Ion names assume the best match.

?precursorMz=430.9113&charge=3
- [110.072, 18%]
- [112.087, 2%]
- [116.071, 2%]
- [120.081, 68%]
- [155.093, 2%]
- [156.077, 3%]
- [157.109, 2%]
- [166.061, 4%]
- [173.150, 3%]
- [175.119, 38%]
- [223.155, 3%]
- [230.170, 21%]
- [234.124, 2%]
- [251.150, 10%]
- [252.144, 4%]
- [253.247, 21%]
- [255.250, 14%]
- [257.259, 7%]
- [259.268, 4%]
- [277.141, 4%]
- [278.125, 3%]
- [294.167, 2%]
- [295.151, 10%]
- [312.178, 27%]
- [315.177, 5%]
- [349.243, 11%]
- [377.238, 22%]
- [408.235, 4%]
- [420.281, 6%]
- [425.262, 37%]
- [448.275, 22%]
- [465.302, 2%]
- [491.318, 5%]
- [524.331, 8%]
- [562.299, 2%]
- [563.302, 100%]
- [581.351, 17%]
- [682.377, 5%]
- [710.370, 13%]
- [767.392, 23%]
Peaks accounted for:
175.119	y1+ +R
312.178	y2+ +H
425.262	y3+ +L
524.331	y4+ +V
581.351	y5+ +G
377.238	b1+ +(+229.16)-F
448.275	b2+ +A
563.302	b3+ +D
710.370	b4+ +F
767.392	b5+ +G
157.109	y1-H2O+
294.167	y2-H2O+
295.151	y2-NH3+
408.235	y3-NH3+
349.243	a1+
420.281	a2+
682.377	a4+
223.155	int(LH-CO)
251.150	int(LH)
110.072	H immonium
112.087	R-NH3 immonium
120.081	F immonium
230.170	intact tag
Matches:
#1 (+229.16)-FADFGVLHR (very high, 99%)
Modified residues: a TMT 6/10/11-plex tag on the N-terminus
Formula: C58[13C]4H92N15[15N]O14
Precursor error: +2.9 ppm
Matched intensity: 84%
Backbone bonds with an ion: 8 of 8
Source protein: threonine--tRNA ligase (KIW84_023212, A0A9D5B665)
Location: 427-435
Measured neutral mass: 1289.712 Da
Order taken from the database: none

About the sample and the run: Species of origin: Lathyrus oleraceus subsp. oleraceus. Recorded for this sample: material: seed protein isolate. Enzyme: trypsin. Note that the instrument was Q Exactive.